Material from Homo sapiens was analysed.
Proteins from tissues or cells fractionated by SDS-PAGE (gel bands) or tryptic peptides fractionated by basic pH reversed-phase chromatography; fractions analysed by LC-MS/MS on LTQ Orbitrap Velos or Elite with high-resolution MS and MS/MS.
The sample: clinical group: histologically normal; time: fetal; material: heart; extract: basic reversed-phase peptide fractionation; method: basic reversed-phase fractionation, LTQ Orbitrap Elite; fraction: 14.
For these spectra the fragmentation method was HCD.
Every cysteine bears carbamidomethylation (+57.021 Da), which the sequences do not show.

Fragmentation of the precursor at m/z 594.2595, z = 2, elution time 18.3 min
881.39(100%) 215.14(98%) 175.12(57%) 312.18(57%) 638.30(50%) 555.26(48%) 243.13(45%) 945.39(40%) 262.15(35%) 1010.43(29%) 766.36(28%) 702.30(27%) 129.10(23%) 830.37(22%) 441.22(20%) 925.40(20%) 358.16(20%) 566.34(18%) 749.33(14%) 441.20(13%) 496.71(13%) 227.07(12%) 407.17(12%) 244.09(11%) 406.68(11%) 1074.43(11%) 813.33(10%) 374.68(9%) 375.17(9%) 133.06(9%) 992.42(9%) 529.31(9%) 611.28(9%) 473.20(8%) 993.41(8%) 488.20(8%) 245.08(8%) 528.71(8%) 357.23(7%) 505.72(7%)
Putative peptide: LEDQM[Oxidation]NEHR
Confidence: confident, 99%
Not ruled out: -
PTMs: oxidation on M5
Mass error: +0.6 ppm
Share of listed intensity explained: 78%
Bonds covered: 8 of 8
Source protein: Myosin-7 (MYH7, P12883)
Location: 1252-1260
Protein's organism: Homo sapiens
Neutral mass: 1186.504 Da
Ions assigned:
175.12,y1
312.18,y2
441.22,y3
555.26,y4
702.30,y5
830.37,y6
945.39,y7
473.20,y7++
1074.43,y8
243.13,b2
358.16,b3
638.30,y5-CH4SO
766.36,y6-CH4SO
813.33,y6-NH3
406.68,y6-H2O++
407.17,y6-NH3++
881.39,y7-CH4SO
441.20,y7-CH4SO++
1010.43,y8-CH4SO
528.71,y8-H2O++
215.14,a2
227.07,int(ED-H2O)
244.09,int(DQ)
245.08,int(ED)